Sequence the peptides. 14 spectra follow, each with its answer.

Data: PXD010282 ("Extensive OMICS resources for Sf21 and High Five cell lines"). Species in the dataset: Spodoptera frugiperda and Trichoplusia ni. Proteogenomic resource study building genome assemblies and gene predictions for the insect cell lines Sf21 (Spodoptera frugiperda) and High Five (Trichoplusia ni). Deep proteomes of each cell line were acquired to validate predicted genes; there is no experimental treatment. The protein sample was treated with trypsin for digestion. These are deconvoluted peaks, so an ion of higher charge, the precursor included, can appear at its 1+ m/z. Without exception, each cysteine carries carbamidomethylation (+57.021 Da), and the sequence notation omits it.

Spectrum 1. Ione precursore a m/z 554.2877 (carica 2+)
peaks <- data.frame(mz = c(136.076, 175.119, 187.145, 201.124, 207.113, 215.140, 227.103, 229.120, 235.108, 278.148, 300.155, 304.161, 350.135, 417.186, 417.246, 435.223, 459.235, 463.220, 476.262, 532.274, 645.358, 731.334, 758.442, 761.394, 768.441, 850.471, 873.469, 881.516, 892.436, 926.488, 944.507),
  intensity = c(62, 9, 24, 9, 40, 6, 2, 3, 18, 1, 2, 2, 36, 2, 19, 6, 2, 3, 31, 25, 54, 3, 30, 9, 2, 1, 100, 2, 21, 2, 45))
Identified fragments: {"136.076": "imm Y", "175.119": "y1", "201.124": "int. DI-CO", "207.113": "a2", "229.120": "int. DI", "235.108": "b2", "300.155": "int. ADI", "304.161": "y2", "350.135": "b3", "417.246": "y3", "435.223": "a4", "463.220": "b4", "532.274": "y4", "645.358": "y5", "758.442": "y6", "873.469": "y7", "926.488": "y8-H2O", "944.507": "y8"}
Match: YADILDLER
Confidence: high
Close rivals: none in contention

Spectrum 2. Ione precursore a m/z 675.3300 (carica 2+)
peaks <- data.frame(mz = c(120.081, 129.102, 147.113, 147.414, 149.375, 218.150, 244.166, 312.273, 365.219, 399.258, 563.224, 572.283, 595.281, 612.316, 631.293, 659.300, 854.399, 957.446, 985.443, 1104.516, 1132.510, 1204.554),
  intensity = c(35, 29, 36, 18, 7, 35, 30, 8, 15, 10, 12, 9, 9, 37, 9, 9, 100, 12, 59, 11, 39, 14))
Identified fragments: {"120.081": "imm F", "129.102": "y1-H2O", "147.113": "y1", "218.150": "y2", "365.219": "y3", "854.399": "b7", "957.446": "a8", "985.443": "b8", "1104.516": "a9", "1132.510": "b9"}
Match: RPVEENEMFAK
Confidence: fairly high
Close rivals: none in contention

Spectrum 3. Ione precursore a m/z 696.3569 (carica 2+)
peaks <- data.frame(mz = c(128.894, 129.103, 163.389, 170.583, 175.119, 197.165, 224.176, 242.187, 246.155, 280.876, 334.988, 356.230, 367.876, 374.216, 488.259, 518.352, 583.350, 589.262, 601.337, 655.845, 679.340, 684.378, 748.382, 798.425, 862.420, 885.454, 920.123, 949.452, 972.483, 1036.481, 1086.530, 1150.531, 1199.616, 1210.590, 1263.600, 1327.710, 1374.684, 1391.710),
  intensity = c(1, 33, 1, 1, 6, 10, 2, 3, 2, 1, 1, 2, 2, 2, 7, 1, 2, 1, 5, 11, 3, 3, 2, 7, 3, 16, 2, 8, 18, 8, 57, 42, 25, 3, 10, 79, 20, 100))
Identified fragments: {"175.119": "y1", "224.176": "b2-H2O", "242.187": "b2", "246.155": "y2", "356.230": "b3", "374.216": "y3", "488.259": "y4", "601.337": "y5", "684.378": "y6-CH4SO", "748.382": "y6", "798.425": "y7-CH4SO", "862.420": "y7", "885.454": "y8-CH4SO", "949.452": "y8", "972.483": "y9-CH4SO", "1036.481": "y9", "1086.530": "y10-CH4SO", "1150.531": "y10", "1199.616": "y11-CH4SO", "1263.600": "y11", "1391.710": "parent"}
Match: KINSSNM[Oxidation]LNQAR
Confidence: high
Close rivals: none in contention

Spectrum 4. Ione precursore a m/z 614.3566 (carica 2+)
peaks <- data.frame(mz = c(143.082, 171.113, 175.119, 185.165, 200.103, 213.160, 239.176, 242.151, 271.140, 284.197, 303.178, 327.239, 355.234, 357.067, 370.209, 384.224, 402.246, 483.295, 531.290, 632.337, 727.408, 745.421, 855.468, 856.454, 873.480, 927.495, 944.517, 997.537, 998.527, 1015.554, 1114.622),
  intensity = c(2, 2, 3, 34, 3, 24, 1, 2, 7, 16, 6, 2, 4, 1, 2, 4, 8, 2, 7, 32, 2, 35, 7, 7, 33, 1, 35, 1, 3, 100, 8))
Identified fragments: {"143.082": "int. AA", "171.113": "int. VA", "175.119": "y1", "185.165": "a2", "200.103": "int. AQ", "213.160": "b2", "242.151": "int. QL", "271.140": "int. AAQ", "284.197": "b3", "303.178": "y3", "327.239": "a4", "355.234": "b4", "370.209": "int. VAAQ", "384.224": "int. AAQL", "402.246": "y4", "483.295": "b5", "531.290": "y5", "632.337": "y6", "727.408": "y7-H2O", "745.421": "y7", "855.468": "y8-H2O", "856.454": "y8-NH3", "873.480": "y8", "927.495": "y9-NH3", "944.517": "y9", "997.537": "y10-H2O", "998.527": "y10-NH3", "1015.554": "y10", "1114.622": "y11"}
Match: IVAAQLTEVGAR
Confidence: high
Close rivals: none in contention

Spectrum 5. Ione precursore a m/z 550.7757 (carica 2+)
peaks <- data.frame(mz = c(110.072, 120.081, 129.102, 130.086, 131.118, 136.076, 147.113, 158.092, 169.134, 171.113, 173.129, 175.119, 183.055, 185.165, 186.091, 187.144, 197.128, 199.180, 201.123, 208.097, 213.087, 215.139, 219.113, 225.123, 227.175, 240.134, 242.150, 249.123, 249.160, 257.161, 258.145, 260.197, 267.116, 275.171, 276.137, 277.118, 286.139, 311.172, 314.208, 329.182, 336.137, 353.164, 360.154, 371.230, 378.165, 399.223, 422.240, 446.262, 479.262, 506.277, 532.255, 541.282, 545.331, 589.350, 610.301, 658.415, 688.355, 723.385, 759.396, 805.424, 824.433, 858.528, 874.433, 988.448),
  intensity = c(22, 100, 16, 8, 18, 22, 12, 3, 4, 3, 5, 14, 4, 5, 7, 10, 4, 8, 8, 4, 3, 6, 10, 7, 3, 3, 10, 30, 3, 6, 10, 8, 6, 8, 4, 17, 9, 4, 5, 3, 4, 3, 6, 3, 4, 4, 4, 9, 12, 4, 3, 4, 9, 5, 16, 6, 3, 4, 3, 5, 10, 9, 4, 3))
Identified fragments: {"120.081": "imm F", "129.102": "y1-H2O", "130.086": "y1-NH3", "147.113": "y1", "187.144": "int. TI-CO", "197.128": "int. TI-H2O", "215.139": "int. TI", "240.134": "y4 2+", "249.123": "a2", "257.161": "y2-H2O", "258.145": "y2-NH3", "275.171": "y2", "276.137": "int. FQ", "277.118": "b2", "336.137": "int. MGF", "360.154": "b3-H2O", "378.165": "b3", "422.240": "y3", "479.262": "y4", "610.301": "y5", "723.385": "y6", "824.433": "y7"}
Match: FETIMGFQK
Confidence: high
Close rivals: none in contention

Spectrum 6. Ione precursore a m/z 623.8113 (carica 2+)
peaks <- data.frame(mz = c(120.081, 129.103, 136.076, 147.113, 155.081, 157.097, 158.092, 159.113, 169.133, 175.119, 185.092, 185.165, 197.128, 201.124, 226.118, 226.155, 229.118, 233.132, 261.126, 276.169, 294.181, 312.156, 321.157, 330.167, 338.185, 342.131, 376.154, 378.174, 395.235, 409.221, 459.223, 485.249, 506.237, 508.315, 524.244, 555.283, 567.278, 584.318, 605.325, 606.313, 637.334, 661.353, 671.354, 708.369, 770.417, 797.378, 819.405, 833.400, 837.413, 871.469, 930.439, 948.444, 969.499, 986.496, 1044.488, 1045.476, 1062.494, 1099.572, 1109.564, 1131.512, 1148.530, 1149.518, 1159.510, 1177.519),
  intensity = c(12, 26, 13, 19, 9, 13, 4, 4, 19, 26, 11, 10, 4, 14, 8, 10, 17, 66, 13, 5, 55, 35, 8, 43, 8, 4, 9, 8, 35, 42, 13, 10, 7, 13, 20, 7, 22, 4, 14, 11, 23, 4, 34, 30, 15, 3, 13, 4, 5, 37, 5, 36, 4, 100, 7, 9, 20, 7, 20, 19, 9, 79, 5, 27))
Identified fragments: {"120.081": "imm F", "136.076": "imm Y", "158.092": "y1-NH3", "175.119": "y1", "197.128": "b2-CH4SO", "233.132": "a2", "261.126": "b2", "312.156": "b3-CH4SO", "321.157": "y2-NH3", "330.167": "int. IDT", "338.185": "y2", "376.154": "b3", "485.249": "y3", "584.318": "y4", "671.354": "y5", "770.417": "y6", "871.469": "y7", "986.496": "y8", "1099.572": "y9"}
Match: M[Oxidation]IDTVSVFYR
Confidence: high
Close rivals: none in contention

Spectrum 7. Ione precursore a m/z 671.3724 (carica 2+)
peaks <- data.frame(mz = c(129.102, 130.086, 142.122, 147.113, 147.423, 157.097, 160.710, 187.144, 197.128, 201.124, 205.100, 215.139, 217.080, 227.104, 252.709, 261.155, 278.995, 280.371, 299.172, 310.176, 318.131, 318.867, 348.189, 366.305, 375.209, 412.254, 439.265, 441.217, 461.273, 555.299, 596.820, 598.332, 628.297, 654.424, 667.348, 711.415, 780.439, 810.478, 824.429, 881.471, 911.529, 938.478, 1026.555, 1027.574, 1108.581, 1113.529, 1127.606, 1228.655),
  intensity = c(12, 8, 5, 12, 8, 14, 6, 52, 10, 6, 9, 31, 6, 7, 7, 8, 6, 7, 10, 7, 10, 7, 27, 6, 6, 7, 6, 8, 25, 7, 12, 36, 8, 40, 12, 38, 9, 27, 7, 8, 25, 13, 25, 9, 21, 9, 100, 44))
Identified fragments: {"129.102": "y1-H2O", "130.086": "y1-NH3", "147.113": "y1", "187.144": "a2", "197.128": "b2-H2O", "201.124": "int. TV", "215.139": "b2", "217.080": "int. TD", "261.155": "y2", "318.131": "int. TTD", "348.189": "y3", "461.273": "y4", "555.299": "y10-H2O 2+", "598.332": "y5", "711.415": "y6", "810.478": "y7", "881.471": "b8", "911.529": "y8", "1026.555": "y9", "1127.606": "y10", "1228.655": "y11"}
Match: ITTDTVLHISNK
Confidence: high
Close rivals: none in contention

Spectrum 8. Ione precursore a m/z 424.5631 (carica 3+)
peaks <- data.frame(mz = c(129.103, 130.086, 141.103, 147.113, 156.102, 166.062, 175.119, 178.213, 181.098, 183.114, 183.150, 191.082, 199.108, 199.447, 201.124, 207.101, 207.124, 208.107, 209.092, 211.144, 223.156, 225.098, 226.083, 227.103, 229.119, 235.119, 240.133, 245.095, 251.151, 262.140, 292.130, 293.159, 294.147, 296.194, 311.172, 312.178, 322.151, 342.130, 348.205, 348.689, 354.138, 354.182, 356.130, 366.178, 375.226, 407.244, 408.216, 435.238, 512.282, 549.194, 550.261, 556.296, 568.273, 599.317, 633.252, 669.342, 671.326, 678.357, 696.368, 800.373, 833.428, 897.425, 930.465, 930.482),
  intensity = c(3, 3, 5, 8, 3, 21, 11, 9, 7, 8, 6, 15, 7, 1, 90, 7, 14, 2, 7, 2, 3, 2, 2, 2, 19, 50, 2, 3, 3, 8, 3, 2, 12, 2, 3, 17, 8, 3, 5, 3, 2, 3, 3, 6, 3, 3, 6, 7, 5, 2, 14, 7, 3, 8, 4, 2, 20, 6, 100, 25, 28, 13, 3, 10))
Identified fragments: {"129.103": "y1-H2O", "130.086": "y1-NH3", "147.113": "y1", "183.150": "int. LP-CO", "201.124": "a2", "207.124": "int. PH-CO", "211.144": "int. LP", "223.156": "int. HL-CO", "225.098": "int. SH", "229.119": "b2", "235.119": "int. PH", "251.151": "int. HL", "262.140": "y2", "322.151": "int. HPS", "348.205": "int. LPH", "348.689": "y6 2+", "366.178": "int. HLD", "375.226": "y3", "408.216": "y7-H2O 2+", "435.238": "int. PSHL", "512.282": "y4", "550.261": "int. PSHLD", "599.317": "y5", "678.357": "y6-H2O", "696.368": "y6", "833.428": "y7", "930.482": "y8"}
Match: DLLPHPSHLDK
Confidence: high
Close rivals: none in contention

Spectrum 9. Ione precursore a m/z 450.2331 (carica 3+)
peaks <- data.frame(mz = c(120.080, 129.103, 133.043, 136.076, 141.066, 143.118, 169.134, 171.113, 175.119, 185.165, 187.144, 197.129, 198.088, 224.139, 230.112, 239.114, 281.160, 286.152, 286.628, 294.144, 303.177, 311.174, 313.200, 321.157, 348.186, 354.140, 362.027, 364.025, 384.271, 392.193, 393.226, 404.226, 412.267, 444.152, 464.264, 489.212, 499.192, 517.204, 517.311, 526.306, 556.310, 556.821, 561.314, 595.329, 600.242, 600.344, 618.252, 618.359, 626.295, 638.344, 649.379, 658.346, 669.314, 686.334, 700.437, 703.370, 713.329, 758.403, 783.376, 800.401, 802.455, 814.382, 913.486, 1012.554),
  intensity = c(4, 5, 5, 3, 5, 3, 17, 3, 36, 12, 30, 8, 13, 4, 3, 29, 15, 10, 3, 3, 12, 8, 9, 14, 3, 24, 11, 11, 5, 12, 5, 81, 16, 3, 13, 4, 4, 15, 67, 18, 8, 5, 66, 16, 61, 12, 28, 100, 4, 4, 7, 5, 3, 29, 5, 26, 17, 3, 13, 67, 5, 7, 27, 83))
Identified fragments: {"136.076": "imm Y", "175.119": "y1", "230.112": "int. TQ", "239.114": "b2", "286.152": "y2-NH3", "303.177": "y2", "354.140": "b3", "404.226": "y3", "489.212": "a4", "499.192": "b4-H2O", "517.204": "b4", "517.311": "y4", "600.242": "b5-H2O", "600.344": "y5-H2O", "618.252": "b5", "618.359": "y5", "713.329": "b6-H2O"}
Match: THDYTITLTQR
Confidence: high
Close rivals: none in contention

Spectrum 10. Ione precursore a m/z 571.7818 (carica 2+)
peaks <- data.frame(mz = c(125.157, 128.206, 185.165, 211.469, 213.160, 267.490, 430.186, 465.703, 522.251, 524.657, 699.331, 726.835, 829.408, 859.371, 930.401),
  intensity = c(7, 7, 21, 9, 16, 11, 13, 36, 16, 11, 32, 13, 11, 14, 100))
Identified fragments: {"185.165": "a2", "213.160": "b2", "430.186": "y7 2+", "465.703": "y8 2+", "522.251": "y9 2+", "699.331": "y6", "859.371": "y7", "930.401": "y8"}
Match: VLACGAHVCR
Confidence: fairly high
Close rivals: none in contention

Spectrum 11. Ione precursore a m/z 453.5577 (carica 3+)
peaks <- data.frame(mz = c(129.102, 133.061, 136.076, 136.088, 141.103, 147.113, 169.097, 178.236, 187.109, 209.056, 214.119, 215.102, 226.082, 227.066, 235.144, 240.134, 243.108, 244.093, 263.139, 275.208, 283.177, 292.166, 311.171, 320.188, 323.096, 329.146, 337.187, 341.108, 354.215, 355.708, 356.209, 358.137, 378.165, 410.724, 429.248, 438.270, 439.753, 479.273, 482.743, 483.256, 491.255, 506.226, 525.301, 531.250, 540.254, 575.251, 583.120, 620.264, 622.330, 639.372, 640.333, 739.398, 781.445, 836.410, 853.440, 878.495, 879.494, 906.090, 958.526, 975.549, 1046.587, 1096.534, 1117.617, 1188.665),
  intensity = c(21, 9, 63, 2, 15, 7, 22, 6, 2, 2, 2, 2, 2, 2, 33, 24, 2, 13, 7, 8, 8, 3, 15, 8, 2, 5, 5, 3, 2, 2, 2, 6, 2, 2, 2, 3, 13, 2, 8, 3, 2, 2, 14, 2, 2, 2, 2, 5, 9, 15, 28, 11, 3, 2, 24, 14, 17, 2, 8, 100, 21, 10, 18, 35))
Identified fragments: {"129.102": "y1-H2O", "136.076": "imm Y", "147.113": "y1", "235.144": "a2", "263.139": "b2", "275.208": "y2", "329.146": "int. NVD", "358.137": "int. DQN", "378.165": "b3", "438.270": "y3", "482.743": "y8-NH3 2+", "491.255": "y8 2+", "506.226": "b4", "525.301": "y4", "540.254": "y9-NH3 2+", "620.264": "b5", "622.330": "y5-H2O", "640.333": "y5", "739.398": "y6", "836.410": "y7-NH3", "853.440": "y7", "1096.534": "y9"}
Match: YVDQNVDSYKK
Confidence: high
Close rivals: none in contention

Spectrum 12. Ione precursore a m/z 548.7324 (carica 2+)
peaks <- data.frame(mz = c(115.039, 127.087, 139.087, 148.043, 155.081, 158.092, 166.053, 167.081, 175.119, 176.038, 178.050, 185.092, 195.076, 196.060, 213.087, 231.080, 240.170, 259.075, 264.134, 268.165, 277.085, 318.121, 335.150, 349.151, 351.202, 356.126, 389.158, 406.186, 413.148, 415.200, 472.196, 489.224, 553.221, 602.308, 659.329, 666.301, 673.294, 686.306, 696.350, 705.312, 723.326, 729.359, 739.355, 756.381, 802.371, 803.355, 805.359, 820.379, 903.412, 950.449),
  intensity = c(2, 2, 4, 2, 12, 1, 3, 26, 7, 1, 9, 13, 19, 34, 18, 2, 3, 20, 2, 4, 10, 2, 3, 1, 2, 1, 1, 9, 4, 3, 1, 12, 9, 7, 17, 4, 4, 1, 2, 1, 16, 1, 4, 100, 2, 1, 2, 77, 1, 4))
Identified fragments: {"158.092": "y1-NH3", "175.119": "y1", "213.087": "b2-CH4SO", "259.075": "b2-H2O", "268.165": "int. PGL", "277.085": "b2", "318.121": "y2-NH3", "335.150": "y2", "356.126": "b3-H2O", "389.158": "y3-NH3", "406.186": "y3", "413.148": "b4-H2O", "415.200": "int. M[Oxidation]PGL", "489.224": "y4-CH4SO", "553.221": "y4", "602.308": "y5-CH4SO", "659.329": "y6-CH4SO", "666.301": "y5", "723.326": "y6", "756.381": "y7-CH4SO", "803.355": "y7-NH3", "820.379": "y7", "903.412": "y8-CH4SO"}
Match: EM[Oxidation]PGLM[Oxidation]ACR
Confidence: high
Close rivals: none in contention

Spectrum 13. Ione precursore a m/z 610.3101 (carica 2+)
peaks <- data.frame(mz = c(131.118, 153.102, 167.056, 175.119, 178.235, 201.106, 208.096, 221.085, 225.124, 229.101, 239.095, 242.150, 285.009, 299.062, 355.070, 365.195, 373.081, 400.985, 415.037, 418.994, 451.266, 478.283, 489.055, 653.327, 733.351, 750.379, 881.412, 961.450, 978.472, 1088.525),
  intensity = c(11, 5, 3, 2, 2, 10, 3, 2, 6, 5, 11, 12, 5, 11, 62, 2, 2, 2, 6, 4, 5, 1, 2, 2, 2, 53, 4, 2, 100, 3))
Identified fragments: {"175.119": "y1", "201.106": "int. PM-CO", "225.124": "b2-NH3", "229.101": "int. PM", "242.150": "b2", "451.266": "y3", "653.327": "y5", "733.351": "y6-NH3", "750.379": "y6", "881.412": "y7", "961.450": "y8-NH3", "978.472": "y8", "1088.525": "y9-H2O"}
Match: LQPMPSDLYR
Confidence: high
Close rivals: none in contention

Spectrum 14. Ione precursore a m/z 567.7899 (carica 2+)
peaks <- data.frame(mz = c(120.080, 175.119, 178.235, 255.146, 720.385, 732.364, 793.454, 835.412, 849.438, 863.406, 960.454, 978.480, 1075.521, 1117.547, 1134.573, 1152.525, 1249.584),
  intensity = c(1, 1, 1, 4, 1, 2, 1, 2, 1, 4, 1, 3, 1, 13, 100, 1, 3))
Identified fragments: {"120.080": "imm F", "175.119": "y1", "255.146": "y2-NH3", "720.385": "y6", "732.364": "b6", "835.412": "a7", "849.438": "y7", "863.406": "b7", "960.454": "b8", "978.480": "y8", "1134.573": "parent"}
Match: REELFGMPR
Confidence: fairly high
Close rivals: none in contention